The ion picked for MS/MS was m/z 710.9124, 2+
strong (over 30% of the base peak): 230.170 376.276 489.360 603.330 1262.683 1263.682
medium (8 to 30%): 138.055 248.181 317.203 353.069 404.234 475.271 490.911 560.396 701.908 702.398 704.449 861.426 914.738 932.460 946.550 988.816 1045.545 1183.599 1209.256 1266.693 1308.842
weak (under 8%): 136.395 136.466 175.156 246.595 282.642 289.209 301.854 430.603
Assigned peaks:
230.170	whole tag
289.209	a1
317.203	b1
376.276	y1
404.234	b2
475.271	b3
489.360	y2
560.396	y3
603.330	b4
701.908	precursor-H2O(2+)
702.398	precursor-NH3(2+)
704.449	y5
861.426	b7
932.460	b8
946.550	y7
1045.545	b9
Potential peptides:
1. [+229.1629]-SSAQNGSALK[+229.1629] | 99%
Elemental formula: C54[13C]8H107N15[15N]2O20
Precursor error: +1.1 ppm
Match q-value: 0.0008
Source protein: Serine/threonine-protein kinase MRCK alpha (CDC42BPA, Q5VT25)
Position in protein: 1638-1647
Organism: Homo sapiens
Measured neutral mass: 1419.810 Da

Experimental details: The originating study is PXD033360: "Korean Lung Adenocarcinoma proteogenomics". The origin of the sample is Homo sapiens. Sample details: material: lung tissue; clinical group: never-smoker lung adenocarcinoma without EGFR or ALK alteration; extract: tryptic peptides, high-pH reversed-phase fraction, global proteome; fraction: 20. Proteins were cut into peptides with trypsin. Acquisition details: instrument Q Exactive, fragmentation HCD.